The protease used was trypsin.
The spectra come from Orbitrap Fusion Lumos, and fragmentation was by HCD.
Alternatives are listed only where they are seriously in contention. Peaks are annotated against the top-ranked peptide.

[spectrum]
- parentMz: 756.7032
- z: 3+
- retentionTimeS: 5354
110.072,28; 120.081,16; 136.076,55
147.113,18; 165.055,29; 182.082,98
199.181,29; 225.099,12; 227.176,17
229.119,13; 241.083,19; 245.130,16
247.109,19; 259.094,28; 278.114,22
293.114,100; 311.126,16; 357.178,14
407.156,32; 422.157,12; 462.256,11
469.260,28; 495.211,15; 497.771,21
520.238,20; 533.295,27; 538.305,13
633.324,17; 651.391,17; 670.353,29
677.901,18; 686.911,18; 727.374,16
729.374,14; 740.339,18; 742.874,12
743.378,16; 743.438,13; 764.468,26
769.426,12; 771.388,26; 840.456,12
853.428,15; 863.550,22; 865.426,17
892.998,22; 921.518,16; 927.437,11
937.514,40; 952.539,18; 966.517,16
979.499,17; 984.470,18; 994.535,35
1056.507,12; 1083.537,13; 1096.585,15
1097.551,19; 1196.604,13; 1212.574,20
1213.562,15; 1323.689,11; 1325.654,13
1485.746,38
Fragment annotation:
| m/z | ion |
|---|---|
| 110.072 | H immonium |
| 120.081 | F immonium |
| 136.076 | Y immonium |
| 182.082 | y1 |
| 278.114 | b2 |
| 293.114 | y2-H2O |
| 311.126 | y2 |
| 357.178 | int(NEL) |
| 407.156 | b3 |
| 422.157 | y3-H2O |
| 520.238 | b4 |
| 633.324 | b5 |
| 729.374 | b6-NH3 |
| 743.378 | b13++ |
| 865.426 | b15++ |
| 979.499 | b17++ |
| 1096.585 | b10 |
| 1485.746 | b13 |
Likeliest peptide: YNELLLGVGHPEYPFVEEY - 0.99
PTMs: none
Molecular formula: C108H150N22O32
Calculated mass: 2267.0787 Da
Mass error: +4.0 ppm
Intensity explained: 39%
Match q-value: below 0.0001
Neutral mass: 2267.088 Da